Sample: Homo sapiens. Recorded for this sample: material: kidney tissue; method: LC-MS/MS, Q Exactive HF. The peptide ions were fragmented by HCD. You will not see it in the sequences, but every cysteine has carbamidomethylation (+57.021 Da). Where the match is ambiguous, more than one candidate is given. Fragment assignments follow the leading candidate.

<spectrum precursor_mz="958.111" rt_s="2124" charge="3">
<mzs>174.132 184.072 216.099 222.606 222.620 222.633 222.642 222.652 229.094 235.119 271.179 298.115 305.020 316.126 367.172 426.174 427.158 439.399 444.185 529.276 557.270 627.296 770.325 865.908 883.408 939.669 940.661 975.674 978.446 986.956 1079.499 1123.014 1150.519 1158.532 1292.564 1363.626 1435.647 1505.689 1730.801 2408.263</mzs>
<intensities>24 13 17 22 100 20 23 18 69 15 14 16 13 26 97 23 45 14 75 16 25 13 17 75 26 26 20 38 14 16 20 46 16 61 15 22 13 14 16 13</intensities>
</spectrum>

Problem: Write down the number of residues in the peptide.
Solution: Length: 28 residues.

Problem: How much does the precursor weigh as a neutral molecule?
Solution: Multiplying (m/z − 1.00728) by 3 gives a neutral mass of 2871.311 Da.

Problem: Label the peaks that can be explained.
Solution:
internal-SQ 216.099
b2 229.094
internal-PH 235.119
b3-H2O 298.115
b3 316.126
y3 367.172
b4-H2O 426.174
b4-NH3 427.158
b4 444.185
a5 529.276
b5 557.270
y7 770.325
y17(2+) 865.908
y8 883.408
y19-NH3(2+) 978.446
y19(2+) 986.956
y21(2+) 1079.499
y22(2+) 1123.014
y23(2+) 1158.532
y13 1363.626
y15 1505.689
y17 1730.801

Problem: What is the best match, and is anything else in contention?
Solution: NNSQIASGQNQPQAAAGSHQLSMGQPHN, near certain, 99%

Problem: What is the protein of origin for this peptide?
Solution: Rho GTPase-activating protein 17 (ARHGAP17, Q68EM7), residues 593 to 620.

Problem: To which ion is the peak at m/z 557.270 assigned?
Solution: Identity of m/z 557.270: b5 - the first 5 residues (NNSQI), charge 1+.